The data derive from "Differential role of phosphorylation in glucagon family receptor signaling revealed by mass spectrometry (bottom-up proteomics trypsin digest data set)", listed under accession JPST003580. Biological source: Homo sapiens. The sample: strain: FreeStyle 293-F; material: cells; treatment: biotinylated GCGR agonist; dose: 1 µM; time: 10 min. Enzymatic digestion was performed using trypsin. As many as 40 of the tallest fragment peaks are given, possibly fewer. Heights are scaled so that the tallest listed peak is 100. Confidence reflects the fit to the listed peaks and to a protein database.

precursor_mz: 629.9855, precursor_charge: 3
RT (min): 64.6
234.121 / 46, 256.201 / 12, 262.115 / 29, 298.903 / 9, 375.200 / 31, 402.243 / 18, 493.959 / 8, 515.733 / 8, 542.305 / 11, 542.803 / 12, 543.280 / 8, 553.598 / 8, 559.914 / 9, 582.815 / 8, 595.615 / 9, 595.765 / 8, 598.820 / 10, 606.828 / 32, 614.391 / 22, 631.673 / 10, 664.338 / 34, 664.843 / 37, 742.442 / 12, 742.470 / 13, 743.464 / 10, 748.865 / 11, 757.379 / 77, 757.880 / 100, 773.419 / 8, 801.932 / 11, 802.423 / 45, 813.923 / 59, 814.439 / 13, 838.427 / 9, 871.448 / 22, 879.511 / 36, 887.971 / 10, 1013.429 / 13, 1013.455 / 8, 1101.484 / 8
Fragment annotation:
| m/z | ion |
|---|---|
| 402.24 | y3 +VQR |
| 614.39 | y5 +LV |
| 742.47 | y6 +Q |
| 879.51 | y7 +H |
| 542.31 | y9++ +GF |
| 606.83 | y10++ +E |
| 664.34 | y11++ +D |
| 757.38 | y12++ +W |
| 813.92 | y13++ +L |
| 262.12 | b2 +[Carbamidomethyl]-GF |
| 375.20 | b3 +L |
| 748.87 | y12-NH3++ |
| 543.28 | b4-H2O |
| 234.12 | a2 |
| 542.80 | y9++ isotope |
| 664.84 | y11++ isotope |
| 757.88 | y12++ isotope |
Call: [Carbamidomethyl]-GFLWDEGFHQLVVQR
Probability correct: 0.70